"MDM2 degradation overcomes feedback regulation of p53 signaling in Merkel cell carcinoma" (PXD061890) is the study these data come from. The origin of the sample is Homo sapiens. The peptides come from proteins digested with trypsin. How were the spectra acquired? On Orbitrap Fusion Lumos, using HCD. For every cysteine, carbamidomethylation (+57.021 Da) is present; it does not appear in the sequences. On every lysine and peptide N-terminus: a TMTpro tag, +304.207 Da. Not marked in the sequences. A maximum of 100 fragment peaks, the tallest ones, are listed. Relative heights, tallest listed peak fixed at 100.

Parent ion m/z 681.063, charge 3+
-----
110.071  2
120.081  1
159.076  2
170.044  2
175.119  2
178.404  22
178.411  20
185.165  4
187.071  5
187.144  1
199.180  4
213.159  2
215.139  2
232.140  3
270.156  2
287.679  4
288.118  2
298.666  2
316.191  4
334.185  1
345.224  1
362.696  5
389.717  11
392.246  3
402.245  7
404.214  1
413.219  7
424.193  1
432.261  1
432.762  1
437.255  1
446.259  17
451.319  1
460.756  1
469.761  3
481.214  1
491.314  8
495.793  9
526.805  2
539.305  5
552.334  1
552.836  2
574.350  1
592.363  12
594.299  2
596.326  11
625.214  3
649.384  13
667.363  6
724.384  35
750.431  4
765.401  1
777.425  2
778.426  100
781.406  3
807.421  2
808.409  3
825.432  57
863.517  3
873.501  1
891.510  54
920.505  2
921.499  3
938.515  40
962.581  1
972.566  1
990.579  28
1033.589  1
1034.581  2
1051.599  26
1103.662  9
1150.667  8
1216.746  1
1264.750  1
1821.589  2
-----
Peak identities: 175.119 -> y1; 232.140 -> y2; 345.224 -> y3; 402.245 -> y4; 539.305 -> y5; 270.156 -> y5 2+; 596.326 -> y6; 298.666 -> y6 2+; 667.363 -> y7; 334.185 -> y7 2+; 724.384 -> y8; 362.696 -> y8 2+; 825.432 -> y9; 413.219 -> y9 2+; 938.515 -> y10; 469.761 -> y10 2+; 1051.599 -> y11; 1150.667 -> y12; 392.246 -> b1; 491.314 -> b2; 592.363 -> b3; 649.384 -> b4; 778.426 -> b5; 891.510 -> b6; 990.579 -> b7; 1103.662 -> b8; 1216.746 -> b9; 807.421 -> y9-H2O; 808.409 -> y9-NH3; 404.214 -> y9-H2O 2+; 920.505 -> y10-H2O; 460.756 -> y10-H2O 2+; 1033.589 -> y11-H2O; 1034.581 -> y11-NH3; 574.350 -> b3-H2O; 873.501 -> b6-H2O; 972.566 -> b7-H2O; 750.431 -> a5; 863.517 -> a6; 962.581 -> a7; 159.076 -> internal-TG; 185.165 -> internal-IV-CO; 187.071 -> internal-GE; 187.144 -> internal-IT-CO; 213.159 -> internal-IV; 215.139 -> internal-IT; 288.118 -> internal-TGE; 110.071 -> imm. H
Best hit: SVTGEIVLITGAGHGIGR
Conf.: 99%
Could also be: nothing close
Cleavages seen: 17 of 17
Source protein: Estradiol 17-beta-dehydrogenase 11 (HSD17B11, Q8NBQ5)
Residues: 33-50
Species: Homo sapiens